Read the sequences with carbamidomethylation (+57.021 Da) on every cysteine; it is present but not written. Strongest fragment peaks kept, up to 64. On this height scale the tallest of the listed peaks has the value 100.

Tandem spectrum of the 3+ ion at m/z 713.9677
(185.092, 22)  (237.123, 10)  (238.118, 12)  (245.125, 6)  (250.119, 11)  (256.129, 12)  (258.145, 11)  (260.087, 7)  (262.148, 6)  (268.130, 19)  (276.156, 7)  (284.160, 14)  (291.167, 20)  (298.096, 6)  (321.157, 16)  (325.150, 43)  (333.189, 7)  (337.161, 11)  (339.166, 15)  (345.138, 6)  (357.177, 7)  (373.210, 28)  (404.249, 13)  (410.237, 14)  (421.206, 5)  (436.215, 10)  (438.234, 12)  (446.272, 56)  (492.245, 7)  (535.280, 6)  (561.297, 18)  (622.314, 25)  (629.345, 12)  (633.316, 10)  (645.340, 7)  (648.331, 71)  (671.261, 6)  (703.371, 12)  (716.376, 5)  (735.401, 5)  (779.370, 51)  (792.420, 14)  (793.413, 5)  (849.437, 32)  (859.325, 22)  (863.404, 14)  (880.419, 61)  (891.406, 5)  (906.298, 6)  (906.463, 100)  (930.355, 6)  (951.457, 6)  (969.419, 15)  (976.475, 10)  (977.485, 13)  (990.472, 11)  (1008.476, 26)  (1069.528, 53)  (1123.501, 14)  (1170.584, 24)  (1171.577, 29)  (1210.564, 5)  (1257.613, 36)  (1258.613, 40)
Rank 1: AQHCSSMGASDGATMSDLASR
How sure: firm
Not ruled out: none
Molecular formula: C81H134N28O34S3
Monoisotopic mass: 2138.8779 Da
Matched intensity: 34%
Precursor neutral mass: 2138.881 Da
Order taken from the database: A1-H3, C4-S6, M7-G8, S20-R21
Assignments: 648.331 y_6; 880.419 y_8; 446.272 y_4; 779.370 y_7; 1008.476 y_10; 859.325 b_8; 561.297 y_5; 863.404 y_8-NH3; 1123.501 y_11; 337.161 b_3; 990.472 y_10-H2O; 260.087 SDG internal; 333.189 y_3; 262.148 y_2; 930.355 b_9; 951.457 y_9; 671.261 b_6; 245.125 y_2-NH3; 345.138 DGAT internal
Looks chimeric with: APSTYGGGLSVSSSR (2+), giving 256.129 b_3; 357.177 b_4; 436.215 y_4; 535.280 y_5; 622.314 y_6; 735.401 y_7; 792.420 y_8; 849.437 y_9; 906.463 y_10; 1069.528 y_11; 1257.613 y_13

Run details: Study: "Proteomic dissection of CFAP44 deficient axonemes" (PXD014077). The specimen is from Leishmania mexicana MHOM/GT/2001/U1103. Proteins were cut into peptides with trypsin. MS instrument: Q Exactive | fragmentation: HCD.